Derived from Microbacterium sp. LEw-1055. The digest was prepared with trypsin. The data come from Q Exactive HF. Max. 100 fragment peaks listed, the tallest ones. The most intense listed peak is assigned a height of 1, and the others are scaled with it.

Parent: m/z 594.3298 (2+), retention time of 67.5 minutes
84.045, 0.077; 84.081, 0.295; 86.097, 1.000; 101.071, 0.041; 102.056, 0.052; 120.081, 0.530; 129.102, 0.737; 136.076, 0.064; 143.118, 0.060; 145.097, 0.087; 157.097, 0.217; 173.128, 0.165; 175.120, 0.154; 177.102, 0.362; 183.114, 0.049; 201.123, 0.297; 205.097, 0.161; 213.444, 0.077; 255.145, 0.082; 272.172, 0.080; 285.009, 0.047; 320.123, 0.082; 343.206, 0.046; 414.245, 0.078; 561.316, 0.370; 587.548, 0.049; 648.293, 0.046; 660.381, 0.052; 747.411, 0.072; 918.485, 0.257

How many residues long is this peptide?
12 residues in total.

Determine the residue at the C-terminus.
Arginine, written R.

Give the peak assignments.
mz,ion
86.097,imm. L/I
120.081,imm. F
129.102,a2
157.097,b2
175.120,y1
255.145,y2-NH3
272.172,y2
343.206,y3
414.245,y4
561.316,y5
660.381,y6
747.411,y7
918.485,y9

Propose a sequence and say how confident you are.
GVLGNSVFAAPR (99%)

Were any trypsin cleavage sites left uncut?
No site was missed.

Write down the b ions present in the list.
b2.